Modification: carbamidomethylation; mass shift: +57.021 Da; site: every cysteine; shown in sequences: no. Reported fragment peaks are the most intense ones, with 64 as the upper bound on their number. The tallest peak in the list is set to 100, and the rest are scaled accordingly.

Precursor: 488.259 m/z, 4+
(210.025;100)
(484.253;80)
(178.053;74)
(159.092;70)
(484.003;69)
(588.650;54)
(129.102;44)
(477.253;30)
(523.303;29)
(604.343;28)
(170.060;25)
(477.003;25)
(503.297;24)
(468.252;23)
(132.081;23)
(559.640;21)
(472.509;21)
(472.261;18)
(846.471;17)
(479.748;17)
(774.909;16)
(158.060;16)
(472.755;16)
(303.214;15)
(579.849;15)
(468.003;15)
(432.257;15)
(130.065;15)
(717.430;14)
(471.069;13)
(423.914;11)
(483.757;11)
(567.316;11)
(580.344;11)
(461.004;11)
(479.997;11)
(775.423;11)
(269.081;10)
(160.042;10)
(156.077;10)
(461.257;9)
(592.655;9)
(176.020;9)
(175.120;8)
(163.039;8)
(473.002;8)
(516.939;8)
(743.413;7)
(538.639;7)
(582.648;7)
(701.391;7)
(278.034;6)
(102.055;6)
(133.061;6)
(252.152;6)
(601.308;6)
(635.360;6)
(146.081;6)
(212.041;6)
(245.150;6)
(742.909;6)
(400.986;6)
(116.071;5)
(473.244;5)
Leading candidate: WSKM[Oxidation]DQLAKELTAEKR
Est. probability: 0.99
Modifications: oxidation on M4
Formula: C84H140N24O27S
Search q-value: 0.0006
Precursor neutral mass: 1949.007 Da
Order taken from the database: D5-Q6, A8-K9
What each peak is: 175.120: y1; 303.214: y2; 432.257: y3; 503.297: y4; 252.152: y4++; 604.343: y5; 717.430: y6; 846.471: y7; 523.303: y9++; 579.849: y10++; 701.391: y12++; 774.909: y13++; 516.939: y13+++; 559.640: y14+++; 588.650: y15+++; 635.360: y11-NH3++; 742.909: y13-CH4SO++; 472.261: prec-CH4SO++++; 483.757: prec-H2O++++; 484.003: prec-NH3++++; 102.055: imm. E; 159.092: imm. W; 472.509: prec-CH4SO++++ 13C; 484.253: prec-NH3++++ 13C; 743.413: y13-CH4SO++ 13C

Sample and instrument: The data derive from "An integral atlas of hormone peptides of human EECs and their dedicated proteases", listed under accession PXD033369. The sample was taken from Homo sapiens. Sample details: genotype: CPE knockout. Enzyme field: none; sample not digested. Acquisition was done on Orbitrap Exploris 480.